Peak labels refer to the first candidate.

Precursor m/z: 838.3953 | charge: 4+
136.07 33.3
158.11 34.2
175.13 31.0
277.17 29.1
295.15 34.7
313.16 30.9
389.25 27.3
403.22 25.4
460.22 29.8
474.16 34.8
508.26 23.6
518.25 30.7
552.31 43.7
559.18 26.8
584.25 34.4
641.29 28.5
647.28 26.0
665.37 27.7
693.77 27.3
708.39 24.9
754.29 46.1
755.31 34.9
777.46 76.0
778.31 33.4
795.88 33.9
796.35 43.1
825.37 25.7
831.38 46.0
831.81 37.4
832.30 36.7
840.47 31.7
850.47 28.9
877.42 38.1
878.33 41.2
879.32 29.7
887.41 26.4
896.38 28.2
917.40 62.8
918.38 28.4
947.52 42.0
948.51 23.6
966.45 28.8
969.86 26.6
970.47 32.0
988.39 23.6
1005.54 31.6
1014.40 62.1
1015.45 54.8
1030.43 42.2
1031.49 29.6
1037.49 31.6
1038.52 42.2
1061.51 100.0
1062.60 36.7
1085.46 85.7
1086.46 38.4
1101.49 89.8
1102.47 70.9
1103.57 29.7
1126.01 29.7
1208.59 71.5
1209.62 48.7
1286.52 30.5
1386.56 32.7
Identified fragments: 175.13 is y1, 403.22 is y3, 518.25 is y4, 647.28 is y5, 877.42 is y7, 1014.40 is y8, 1085.46 is y9, 1386.56 is y12, 693.77 is y12++, 795.88 is y14++, 831.38 is y15++, 969.86 is y17++, 1126.01 is y20++, 584.25 is b5, 641.29 is b6, 754.29 is b7, 917.40 is b8, 1030.43 is b9, 1101.49 is b10, 825.37 is b23+++, 896.38 is y16++ or b25-H2O+++, 136.07 is imm. Y, 918.38 is b8 13C, 1031.49 is b9 13C, 1086.46 is y9 13C, 1102.47 is b10 13C
Hits:
1) GM[Oxidation]LEHGIYLAPSQFEAGFTSLAHTEEDIDR, probability 0.99
PTMs: oxidation on M2
Precursor error: -1.2 ppm
Bonds covered: 17 of 29
From protein: Glutamate-1-semialdehyde 2,1-aminomutase (hemL, Q110Z9)
Measured neutral mass: 3349.552 Da

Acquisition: In terms of species, the sample is from Trichodesmium erythraeum IMS101. Recorded for this sample: strain: IMS101. Cleaved with trypsin. For these measurements the instrument was Orbitrap Fusion. The fragment scans are low resolution (about ±0.5 m/z).